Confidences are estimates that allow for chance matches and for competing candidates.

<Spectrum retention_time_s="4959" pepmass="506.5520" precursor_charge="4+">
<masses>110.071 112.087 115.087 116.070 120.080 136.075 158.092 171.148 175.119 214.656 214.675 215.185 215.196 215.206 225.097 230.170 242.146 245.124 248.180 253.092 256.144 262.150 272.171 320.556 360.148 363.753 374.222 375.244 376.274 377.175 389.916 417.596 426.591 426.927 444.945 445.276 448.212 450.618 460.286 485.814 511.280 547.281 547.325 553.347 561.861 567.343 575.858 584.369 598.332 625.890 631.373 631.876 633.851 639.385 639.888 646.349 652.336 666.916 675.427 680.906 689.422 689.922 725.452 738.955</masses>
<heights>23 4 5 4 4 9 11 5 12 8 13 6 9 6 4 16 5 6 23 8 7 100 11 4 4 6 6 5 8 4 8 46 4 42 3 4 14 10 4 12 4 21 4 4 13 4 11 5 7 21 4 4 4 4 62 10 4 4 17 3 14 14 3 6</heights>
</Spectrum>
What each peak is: immonium R-NH3 at 112.087, immonium F at 120.080, immonium Y at 136.075, y1-NH3 at 158.092, y1 at 175.119, cleaved tag at 230.170, y2-NH3 at 245.124, y2 at 262.150, y3-NH3 at 360.148, b2-NH3²⁺ at 363.753, y3 at 377.175, b6³⁺ at 426.927, y4 at 448.212, b4-NH3²⁺ at 485.814, y5 at 547.281, b5-NH3²⁺ at 567.343, b5²⁺ at 575.858, b6-NH3²⁺ at 631.373, b6-NH3²⁺ M+1 at 631.876, b6²⁺ at 639.888, y6 at 646.349, b7-NH3²⁺ at 680.906, b7²⁺ at 689.422, b7²⁺ M+1 at 689.922, b8²⁺ at 738.955
Likeliest peptide: (tmt)-K(tmt)RPFYQVVVADSR, probability 99%
Molecular formula: C87[13C]8H153N23[15N]2O23
Calculated monoisotopic mass: 2022.1780 Da
Precursor error: +0.4 ppm
Explained intensity: 54%
Bonds covered: 8 of 12
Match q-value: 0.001
Precursor neutral mass: 2022.179 Da

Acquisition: The peptides result from digestion with trypsin.